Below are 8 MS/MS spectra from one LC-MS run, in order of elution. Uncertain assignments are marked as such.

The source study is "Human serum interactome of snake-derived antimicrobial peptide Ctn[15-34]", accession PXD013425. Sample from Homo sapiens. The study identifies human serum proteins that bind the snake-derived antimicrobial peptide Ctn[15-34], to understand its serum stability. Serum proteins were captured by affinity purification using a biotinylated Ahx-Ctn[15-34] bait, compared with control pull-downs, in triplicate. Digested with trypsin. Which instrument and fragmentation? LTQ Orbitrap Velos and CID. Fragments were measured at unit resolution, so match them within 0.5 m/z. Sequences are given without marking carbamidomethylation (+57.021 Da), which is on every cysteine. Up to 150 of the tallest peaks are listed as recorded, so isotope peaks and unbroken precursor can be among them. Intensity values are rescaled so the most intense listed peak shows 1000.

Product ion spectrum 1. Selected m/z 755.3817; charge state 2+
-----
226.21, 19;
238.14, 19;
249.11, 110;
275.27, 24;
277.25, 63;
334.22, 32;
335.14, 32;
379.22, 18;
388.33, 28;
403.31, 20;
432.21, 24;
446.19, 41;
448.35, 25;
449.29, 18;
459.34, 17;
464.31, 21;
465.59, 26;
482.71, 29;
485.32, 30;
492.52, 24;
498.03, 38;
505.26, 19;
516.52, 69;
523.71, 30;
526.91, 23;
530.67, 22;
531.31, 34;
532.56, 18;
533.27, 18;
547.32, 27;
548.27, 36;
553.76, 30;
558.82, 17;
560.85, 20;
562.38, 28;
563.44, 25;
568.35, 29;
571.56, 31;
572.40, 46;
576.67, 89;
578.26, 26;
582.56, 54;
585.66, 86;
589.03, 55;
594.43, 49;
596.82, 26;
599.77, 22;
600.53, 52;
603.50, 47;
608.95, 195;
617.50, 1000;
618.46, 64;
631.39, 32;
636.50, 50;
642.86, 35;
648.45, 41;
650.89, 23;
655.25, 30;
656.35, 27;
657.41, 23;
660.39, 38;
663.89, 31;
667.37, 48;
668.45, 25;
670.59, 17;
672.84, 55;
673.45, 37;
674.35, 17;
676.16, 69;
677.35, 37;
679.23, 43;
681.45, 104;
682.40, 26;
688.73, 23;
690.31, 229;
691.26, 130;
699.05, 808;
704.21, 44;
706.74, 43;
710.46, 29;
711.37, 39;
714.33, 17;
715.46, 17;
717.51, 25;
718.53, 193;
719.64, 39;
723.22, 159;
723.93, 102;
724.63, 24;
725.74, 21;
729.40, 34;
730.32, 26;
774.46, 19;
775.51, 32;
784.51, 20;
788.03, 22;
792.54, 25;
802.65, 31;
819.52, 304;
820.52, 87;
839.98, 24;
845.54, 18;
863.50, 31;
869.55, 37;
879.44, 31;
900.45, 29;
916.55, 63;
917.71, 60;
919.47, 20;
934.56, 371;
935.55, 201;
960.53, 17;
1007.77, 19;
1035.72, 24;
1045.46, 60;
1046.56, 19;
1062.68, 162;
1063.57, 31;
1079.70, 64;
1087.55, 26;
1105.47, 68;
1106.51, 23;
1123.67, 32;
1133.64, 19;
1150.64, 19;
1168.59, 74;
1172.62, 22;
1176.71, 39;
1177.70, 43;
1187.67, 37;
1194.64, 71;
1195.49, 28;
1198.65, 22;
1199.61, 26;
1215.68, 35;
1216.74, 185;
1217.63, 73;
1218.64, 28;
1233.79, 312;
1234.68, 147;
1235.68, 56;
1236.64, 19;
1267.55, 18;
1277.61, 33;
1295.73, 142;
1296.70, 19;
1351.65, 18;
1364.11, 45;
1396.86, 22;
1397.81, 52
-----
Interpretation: unassigned

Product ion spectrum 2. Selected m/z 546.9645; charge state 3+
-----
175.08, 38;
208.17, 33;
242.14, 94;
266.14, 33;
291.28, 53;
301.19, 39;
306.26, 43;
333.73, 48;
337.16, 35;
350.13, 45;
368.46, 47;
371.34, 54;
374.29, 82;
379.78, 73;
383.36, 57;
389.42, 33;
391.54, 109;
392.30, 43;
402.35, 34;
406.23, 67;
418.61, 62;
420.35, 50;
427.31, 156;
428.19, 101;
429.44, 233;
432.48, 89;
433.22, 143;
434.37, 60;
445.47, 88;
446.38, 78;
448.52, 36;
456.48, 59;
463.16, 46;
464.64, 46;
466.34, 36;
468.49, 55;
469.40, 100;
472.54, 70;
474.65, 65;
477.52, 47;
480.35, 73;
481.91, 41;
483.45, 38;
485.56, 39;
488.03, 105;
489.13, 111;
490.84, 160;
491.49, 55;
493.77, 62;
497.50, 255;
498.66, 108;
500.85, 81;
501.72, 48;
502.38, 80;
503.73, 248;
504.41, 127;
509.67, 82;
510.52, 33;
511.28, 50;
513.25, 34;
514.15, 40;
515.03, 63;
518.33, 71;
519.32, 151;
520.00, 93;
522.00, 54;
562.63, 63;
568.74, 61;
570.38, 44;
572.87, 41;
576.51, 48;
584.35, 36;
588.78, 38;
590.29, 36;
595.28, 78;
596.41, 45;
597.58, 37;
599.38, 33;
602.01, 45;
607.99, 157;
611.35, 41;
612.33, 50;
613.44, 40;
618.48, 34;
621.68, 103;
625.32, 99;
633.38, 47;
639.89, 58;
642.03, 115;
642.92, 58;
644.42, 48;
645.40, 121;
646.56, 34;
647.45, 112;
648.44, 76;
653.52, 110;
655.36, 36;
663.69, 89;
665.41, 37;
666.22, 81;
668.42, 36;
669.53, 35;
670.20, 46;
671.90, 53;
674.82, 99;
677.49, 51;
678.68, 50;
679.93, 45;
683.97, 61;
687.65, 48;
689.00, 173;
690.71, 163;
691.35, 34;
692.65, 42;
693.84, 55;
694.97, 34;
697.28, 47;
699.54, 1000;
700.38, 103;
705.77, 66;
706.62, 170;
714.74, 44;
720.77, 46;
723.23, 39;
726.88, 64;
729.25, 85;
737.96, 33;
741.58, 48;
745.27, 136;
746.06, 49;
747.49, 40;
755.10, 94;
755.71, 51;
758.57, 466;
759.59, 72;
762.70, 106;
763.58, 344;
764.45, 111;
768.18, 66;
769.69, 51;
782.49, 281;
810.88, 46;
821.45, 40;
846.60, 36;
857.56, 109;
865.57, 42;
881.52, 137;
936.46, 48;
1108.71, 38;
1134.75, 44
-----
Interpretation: LQDRGPDVLT[-18.0106]ATVSGK
Match probability: 0.75
Alternatives: LQDRGPDVLTAT[-18.0106]VSGK 0.10
Same sequence; the site is what is uncertain.
Ion assignments, assuming the first: y14^2+ 699.54; y8 758.57; y15^2+ 763.58; b7 782.49; y9^2+ 429.44; b8 881.52; y7 645.40; y13^2+ 642.03; y9 857.56; b12^2+ 625.32; b13^2+ 674.82; b2 242.14; b8-H2O^2+ 432.48; y15^3+ 509.67; y8 iso1 759.59; y3 291.28; b5 570.38; b4 513.25; y7 iso1 646.56

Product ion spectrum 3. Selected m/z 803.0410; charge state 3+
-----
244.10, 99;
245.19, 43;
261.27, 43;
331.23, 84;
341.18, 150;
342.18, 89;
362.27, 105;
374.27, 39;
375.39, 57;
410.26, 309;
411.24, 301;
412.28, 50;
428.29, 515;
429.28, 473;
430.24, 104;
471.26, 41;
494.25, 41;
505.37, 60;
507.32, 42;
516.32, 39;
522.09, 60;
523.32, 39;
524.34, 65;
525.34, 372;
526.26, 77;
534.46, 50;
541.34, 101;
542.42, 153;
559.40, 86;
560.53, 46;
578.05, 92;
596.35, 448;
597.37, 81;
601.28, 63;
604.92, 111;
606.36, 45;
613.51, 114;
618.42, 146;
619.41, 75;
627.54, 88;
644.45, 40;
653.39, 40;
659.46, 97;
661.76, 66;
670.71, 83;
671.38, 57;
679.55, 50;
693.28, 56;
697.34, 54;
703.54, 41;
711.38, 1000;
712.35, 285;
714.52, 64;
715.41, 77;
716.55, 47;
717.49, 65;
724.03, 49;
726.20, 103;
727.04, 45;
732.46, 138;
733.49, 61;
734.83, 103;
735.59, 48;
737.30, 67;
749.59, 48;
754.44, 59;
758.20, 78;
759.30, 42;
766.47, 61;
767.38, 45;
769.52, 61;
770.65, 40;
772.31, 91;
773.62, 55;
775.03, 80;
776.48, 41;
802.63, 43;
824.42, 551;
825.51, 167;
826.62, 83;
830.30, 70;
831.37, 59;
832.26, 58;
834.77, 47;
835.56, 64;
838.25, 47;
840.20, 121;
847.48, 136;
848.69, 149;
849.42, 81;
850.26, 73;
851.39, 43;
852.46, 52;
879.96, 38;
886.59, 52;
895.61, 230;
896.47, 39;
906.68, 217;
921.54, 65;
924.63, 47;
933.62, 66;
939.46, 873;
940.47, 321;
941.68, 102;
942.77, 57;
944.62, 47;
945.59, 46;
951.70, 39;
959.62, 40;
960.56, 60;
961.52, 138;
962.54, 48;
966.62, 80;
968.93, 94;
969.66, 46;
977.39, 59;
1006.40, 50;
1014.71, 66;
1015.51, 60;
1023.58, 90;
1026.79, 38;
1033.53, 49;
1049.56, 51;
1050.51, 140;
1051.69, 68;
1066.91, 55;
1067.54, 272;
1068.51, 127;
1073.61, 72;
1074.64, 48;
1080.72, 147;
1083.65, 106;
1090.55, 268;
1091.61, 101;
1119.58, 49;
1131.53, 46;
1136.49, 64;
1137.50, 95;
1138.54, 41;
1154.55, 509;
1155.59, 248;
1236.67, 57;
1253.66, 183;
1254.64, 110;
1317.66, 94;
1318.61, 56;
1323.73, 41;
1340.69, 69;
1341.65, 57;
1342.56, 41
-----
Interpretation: LKTQFNN[+0.9840]NEYSQDLDAYNTK
Match probability: 0.75
Alternatives: LKTQFN[+0.9840]NNEYSQDLDAYNTK 0.15; LKTQFNNN[+0.9840]EYSQDLDAYNTK 0.05
Same sequence; the site is what is uncertain.
Ion assignments, assuming the first: y6 711.38; y8 939.46; y7 824.42; y10 1154.55; y5 596.35; y4 525.34; y8 iso1 940.47; y6 iso1 712.35; y9 1067.54; b9 1090.55; y10 iso1 1155.59; y15^2+ 895.61; b15^2+ 906.68; b10 1253.66; y7 iso1 825.51; b18^2+ 1080.72; b5 618.42; y9-NH3 1050.51; b6 732.46; b8 961.52; b7 847.48; y9 iso1 1068.51; b10 iso1 1254.64; y18^2+ 1083.65; y3 362.27; b12^2+ 734.83; b9 iso1 1091.61; y11^2+ 659.46; y10-NH3 1137.50; y16^2+ 968.93; y11 1317.66; y10^2+ 578.05; b17^2+ 1023.58; b10^2+ 627.54; b11^2+ 670.71; y5 iso1 597.37; y4 iso1 526.26; b5 iso1 619.41; b11 1340.69; y9-NH3 iso1 1051.69; b6 iso1 733.49; b11 iso1 1341.65; y11 iso1 1318.61; y9-H2O 1049.56; b8 iso1 962.54; y4-H2O 507.32; b4 471.26

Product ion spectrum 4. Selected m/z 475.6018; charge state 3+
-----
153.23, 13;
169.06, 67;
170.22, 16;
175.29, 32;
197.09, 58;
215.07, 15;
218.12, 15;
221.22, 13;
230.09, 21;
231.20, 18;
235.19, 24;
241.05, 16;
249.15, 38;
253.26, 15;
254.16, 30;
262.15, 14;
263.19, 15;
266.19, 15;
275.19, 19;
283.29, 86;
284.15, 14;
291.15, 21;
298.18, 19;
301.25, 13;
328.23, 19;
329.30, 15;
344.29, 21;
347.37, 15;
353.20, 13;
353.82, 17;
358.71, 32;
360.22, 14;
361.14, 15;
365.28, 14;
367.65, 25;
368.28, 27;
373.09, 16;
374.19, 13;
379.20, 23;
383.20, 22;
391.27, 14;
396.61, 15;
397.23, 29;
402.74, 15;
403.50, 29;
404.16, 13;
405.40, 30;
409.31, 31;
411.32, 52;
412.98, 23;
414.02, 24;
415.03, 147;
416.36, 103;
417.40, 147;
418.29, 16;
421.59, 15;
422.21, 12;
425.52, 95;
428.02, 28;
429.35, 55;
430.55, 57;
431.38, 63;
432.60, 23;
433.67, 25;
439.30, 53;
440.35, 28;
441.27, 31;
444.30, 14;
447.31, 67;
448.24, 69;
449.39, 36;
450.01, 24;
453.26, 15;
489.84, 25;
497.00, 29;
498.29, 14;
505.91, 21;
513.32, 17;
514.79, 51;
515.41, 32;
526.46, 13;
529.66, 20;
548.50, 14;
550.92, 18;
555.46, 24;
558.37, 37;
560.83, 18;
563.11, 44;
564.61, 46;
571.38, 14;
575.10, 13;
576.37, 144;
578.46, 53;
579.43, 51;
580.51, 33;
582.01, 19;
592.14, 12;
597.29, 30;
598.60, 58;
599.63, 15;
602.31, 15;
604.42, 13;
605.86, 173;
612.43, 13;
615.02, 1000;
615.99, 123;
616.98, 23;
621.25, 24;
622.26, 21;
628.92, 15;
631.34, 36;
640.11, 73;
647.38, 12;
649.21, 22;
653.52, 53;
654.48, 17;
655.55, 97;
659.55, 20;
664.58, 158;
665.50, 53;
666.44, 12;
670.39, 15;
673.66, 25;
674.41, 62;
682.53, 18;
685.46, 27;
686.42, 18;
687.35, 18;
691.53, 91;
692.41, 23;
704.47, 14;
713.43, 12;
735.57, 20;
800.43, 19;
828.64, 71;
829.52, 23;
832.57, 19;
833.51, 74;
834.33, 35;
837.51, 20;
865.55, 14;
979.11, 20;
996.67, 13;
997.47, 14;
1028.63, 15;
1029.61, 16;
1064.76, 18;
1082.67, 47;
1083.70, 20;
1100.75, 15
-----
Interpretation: PVTVTVHDFPGKK
Match probability: 0.99
Alternatives: none close
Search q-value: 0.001
Order taken from the database: T3-V4, T5-V6, P10-K13
Ion assignments: y11^2+ 615.02; y11-H2O^2+ 605.86; y12^2+ 664.58; y7^2+ 415.03; y5 576.37; b8-H2O^2+ 416.36; y12-H2O^2+ 655.55; b8^2+ 425.52; y6 691.53; b2 197.09; y4 429.35; b6 597.29; b4 397.23; y6 iso1 692.41

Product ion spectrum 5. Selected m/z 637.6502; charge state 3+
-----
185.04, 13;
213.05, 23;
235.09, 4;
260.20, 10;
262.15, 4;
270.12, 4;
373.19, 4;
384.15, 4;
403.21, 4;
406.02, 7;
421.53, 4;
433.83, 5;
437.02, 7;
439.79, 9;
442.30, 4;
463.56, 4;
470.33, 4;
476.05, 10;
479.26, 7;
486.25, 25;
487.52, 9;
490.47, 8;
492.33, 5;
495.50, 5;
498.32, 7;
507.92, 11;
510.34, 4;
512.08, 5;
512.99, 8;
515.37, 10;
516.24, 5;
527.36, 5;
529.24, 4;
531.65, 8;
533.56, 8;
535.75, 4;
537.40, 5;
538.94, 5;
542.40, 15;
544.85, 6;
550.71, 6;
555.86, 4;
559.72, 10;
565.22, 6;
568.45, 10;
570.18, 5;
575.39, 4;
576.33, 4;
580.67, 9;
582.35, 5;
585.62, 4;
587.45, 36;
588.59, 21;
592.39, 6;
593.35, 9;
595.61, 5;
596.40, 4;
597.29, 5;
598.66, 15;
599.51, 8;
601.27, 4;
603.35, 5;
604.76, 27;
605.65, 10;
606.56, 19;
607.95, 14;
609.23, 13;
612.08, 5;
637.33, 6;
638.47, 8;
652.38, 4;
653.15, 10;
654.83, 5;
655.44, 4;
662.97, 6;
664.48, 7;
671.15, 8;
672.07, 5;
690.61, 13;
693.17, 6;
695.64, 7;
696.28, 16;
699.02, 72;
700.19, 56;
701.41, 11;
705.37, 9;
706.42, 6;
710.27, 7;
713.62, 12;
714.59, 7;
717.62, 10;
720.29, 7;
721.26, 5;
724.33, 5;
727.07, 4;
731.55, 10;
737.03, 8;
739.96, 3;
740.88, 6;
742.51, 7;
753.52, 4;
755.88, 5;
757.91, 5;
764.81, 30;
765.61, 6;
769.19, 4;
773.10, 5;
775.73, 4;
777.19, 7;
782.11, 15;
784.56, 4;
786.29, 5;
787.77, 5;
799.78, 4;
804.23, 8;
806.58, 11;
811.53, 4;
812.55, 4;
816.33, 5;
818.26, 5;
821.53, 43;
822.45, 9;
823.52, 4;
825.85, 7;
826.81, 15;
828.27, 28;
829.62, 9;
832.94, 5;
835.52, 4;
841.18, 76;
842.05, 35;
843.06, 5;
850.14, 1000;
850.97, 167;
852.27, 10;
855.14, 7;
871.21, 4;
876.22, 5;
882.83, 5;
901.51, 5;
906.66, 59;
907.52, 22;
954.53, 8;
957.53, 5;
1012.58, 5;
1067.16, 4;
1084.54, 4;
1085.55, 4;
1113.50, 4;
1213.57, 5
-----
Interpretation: VIGNMGQTMEQLTPELK + a sodium ion in place of a proton (+21.982 Da) (site open)
Match probability: 0.90
Alternatives: none close
Ion assignments: y15^2+ 850.14; y12^2+ 699.02; y16^2+ 906.66; y14^2+ 821.53; y5 587.45; y13^2+ 764.81; y7 828.27; y4 486.25; b2 213.05

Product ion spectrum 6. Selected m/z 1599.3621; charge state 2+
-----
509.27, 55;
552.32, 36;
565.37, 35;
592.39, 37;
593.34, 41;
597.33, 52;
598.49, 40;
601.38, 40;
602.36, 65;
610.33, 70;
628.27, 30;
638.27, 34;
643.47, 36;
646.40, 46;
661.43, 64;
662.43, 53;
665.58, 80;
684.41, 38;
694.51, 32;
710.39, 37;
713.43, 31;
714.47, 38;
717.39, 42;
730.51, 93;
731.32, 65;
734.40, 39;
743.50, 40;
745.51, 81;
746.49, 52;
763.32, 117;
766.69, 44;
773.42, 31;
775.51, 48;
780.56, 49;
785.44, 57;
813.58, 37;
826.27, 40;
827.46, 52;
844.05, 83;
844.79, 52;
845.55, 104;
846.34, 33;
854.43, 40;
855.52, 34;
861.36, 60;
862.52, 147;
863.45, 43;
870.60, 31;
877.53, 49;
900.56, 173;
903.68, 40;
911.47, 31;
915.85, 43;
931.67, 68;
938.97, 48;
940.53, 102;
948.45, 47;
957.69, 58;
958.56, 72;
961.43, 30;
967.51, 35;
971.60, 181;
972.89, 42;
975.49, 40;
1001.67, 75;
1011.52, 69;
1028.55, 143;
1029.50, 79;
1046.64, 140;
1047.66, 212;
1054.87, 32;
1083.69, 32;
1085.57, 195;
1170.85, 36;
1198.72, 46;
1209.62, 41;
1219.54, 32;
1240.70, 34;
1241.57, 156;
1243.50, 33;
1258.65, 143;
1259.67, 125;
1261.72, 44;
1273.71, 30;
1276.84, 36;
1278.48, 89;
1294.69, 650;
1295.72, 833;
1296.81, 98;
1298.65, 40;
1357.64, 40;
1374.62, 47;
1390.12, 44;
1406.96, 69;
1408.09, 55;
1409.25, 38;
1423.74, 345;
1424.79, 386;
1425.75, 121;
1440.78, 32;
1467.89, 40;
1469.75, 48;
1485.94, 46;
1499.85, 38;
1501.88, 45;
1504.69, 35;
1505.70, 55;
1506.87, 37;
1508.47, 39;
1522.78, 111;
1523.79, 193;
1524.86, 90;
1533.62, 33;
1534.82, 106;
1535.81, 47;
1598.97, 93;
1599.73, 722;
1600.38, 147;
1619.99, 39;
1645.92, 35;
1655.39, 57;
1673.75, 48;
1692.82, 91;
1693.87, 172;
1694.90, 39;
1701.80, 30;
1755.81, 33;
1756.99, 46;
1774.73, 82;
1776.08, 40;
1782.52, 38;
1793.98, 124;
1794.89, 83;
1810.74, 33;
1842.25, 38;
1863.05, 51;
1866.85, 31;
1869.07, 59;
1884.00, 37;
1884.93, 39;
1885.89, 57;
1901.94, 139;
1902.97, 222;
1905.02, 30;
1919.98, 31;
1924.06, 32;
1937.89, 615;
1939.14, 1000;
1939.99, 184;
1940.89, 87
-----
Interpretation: EGKEYGVVLAPDGSTVAVEPLLAGLEAGLQGR isolated at M+2
Match probability: 0.50
Alternatives: EGKEYGVVLAPDGSTVAVEPLLAGLEAGLQ[+0.9840]GR isolated at M+1 0.35
Either deamidation, or the instrument picked a heavier isotope.
Ion assignments, assuming the first: y13 1294.69; y20 1937.89; y14 iso1 1424.79; y14 1423.74; y10 971.60; y9 900.56; b12-NH3 1241.57; b8 862.52; b12 1258.65; b10-H2O 1028.55; b10 1046.64; b19 1901.94; b12 iso1 1259.67; y18 1793.98; b7 763.32; y15 1522.78; b8-NH3 845.55; y7 730.51; y17 1692.82; y18 iso1 1794.89; b7-H2O 745.51; b9-NH3 958.56; y19-H2O 1863.05; b17 1673.75; a14 1374.62; b6-H2O 646.40; b8 iso1 863.45; y6 601.38; b9 975.49; y18-H2O 1776.08; b13-NH3 1298.65; b19-H2O 1884.00; y13-H2O 1276.84; b12-H2O 1240.70; b18-NH3 1755.81; y20-H2O 1919.98

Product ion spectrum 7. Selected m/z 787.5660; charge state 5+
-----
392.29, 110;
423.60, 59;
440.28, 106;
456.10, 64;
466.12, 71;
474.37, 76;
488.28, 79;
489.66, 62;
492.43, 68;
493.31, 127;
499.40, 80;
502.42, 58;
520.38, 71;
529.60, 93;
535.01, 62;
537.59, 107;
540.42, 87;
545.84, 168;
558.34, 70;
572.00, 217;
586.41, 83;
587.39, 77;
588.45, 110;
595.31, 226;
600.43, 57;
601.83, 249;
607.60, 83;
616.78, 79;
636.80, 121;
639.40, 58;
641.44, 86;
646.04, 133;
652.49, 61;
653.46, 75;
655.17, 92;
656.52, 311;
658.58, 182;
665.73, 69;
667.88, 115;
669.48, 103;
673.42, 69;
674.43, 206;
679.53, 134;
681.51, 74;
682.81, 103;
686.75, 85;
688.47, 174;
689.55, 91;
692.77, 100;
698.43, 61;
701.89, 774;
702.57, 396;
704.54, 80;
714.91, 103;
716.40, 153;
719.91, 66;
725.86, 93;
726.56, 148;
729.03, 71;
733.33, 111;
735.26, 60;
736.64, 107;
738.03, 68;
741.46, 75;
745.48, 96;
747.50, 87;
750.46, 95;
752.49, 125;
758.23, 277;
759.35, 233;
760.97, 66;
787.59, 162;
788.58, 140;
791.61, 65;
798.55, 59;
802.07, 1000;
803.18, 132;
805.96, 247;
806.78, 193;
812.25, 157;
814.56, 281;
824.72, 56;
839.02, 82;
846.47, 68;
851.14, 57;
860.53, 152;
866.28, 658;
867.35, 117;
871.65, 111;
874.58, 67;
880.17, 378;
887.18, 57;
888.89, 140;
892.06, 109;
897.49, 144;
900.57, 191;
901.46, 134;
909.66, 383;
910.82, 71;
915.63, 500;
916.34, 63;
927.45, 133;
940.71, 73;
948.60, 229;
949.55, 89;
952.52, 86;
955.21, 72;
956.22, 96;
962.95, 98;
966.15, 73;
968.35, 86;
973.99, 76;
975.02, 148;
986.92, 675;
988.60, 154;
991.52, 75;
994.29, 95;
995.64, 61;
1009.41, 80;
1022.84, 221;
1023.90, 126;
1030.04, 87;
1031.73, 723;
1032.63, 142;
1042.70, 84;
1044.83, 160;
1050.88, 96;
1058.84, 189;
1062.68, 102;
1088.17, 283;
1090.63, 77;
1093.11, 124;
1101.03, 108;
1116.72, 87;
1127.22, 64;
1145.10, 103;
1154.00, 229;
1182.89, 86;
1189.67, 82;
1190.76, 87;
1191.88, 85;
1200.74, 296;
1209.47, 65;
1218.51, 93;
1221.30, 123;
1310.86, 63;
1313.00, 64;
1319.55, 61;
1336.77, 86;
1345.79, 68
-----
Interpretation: VKDM[+15.9949]ENLEDVFYQMIDESQSLSLCGMVWEHRK isolated at M+1
Match probability: 0.95
Alternatives: none close
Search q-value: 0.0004
Order taken from the database: V1-N6, F11-Y12, E17-Q19, S20-L21, S22-C24, G25-E29, H30-K32
Ion assignments: y13^2+ 802.07; y11^2+ 701.89; y17^2+ 1031.73; y24^3+ 986.92; y14^2+ or y21^3+ 866.28; y22^3+ 915.63; y15^2+ or y22-H2O^3+ 909.66; b14^2+ 880.17; y18^2+ 1088.17; b13^2+ 814.56; b9^2+ 545.84; b6 733.33; y3 440.28; b12^2+ 750.46; b16^2+ 994.29; y8 1042.70; b10 1189.67; b9 1090.63; y16^2+ 973.99; b7 846.47; b11-NH3 1319.55

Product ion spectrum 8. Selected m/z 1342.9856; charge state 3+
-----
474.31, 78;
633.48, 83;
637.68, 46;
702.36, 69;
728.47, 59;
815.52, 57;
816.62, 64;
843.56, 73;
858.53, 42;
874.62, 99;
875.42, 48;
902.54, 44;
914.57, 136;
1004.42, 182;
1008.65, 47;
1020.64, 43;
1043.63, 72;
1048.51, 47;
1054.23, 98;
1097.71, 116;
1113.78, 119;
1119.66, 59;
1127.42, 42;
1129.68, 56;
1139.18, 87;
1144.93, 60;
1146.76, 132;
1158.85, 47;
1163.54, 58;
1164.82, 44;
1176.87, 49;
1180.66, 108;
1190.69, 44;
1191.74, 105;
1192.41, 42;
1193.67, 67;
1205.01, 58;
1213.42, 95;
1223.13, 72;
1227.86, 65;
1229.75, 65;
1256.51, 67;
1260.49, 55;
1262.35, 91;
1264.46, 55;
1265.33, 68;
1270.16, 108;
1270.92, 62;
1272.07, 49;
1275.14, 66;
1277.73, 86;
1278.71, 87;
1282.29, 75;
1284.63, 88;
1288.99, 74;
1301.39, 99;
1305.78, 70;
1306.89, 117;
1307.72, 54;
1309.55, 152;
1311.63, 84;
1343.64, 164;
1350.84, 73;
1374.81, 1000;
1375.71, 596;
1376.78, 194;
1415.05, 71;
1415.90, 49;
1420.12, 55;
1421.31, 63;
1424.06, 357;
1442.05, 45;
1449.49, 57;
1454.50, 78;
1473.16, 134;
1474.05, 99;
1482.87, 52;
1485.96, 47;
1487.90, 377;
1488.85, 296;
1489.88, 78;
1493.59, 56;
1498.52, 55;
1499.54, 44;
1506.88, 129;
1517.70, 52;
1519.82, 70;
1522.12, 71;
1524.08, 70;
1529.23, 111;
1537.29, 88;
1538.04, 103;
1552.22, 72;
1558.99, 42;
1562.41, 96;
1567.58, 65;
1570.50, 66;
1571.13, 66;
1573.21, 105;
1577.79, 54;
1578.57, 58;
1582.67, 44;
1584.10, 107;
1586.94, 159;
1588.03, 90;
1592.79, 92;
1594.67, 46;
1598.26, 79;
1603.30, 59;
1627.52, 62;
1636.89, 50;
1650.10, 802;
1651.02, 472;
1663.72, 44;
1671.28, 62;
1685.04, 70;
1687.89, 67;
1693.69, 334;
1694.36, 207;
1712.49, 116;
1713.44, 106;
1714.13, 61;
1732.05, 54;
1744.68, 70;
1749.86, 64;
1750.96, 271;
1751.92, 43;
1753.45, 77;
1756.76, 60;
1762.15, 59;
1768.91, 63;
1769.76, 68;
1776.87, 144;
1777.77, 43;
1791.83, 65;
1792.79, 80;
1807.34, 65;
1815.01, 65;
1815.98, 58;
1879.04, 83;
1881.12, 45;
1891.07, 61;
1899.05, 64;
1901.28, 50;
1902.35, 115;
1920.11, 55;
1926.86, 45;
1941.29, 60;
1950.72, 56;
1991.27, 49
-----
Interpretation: AYYENSPQQVFSTEFEVKEYVLPSFEVIVEPTEK isolated at M+1
Match probability: 0.60
Alternatives: AYYENSPQ[+0.9840]QVFSTEFEVKEYVLPSFEVIVEPTEK 0.10; AYYEN[+0.9840]SPQQVFSTEFEVKEYVLPSFEVIVEPTEK 0.05
Ion assignments, assuming the first: y12 1374.81; y28^2+ 1650.10; y12 iso1 1375.71; y13 1487.90; y24^2+ 1424.06; y29^2+ 1693.69; y13 iso1 1488.85; y17^2+ 1004.42; y14 1586.94; b11-H2O 1309.55; b30^2+ 1776.87; y8 914.57; y25^2+ 1473.16; y22^2+ 1306.89; b29^2+ 1712.49; b21^2+ 1270.16; b10 1180.66; y20^2+ 1191.74; y14 iso1 1588.03; y26^2+ 1537.29; y11 iso1 1278.71; b19^2+ 1139.18; y11 1277.73; y16 1879.04; b15 iso1 1792.79; y4 474.31; y9 1043.63; y6 702.36; b15 1791.83; y31^2+ 1815.01; y15 1749.86; b6 728.47; y7 815.52; y10 1190.69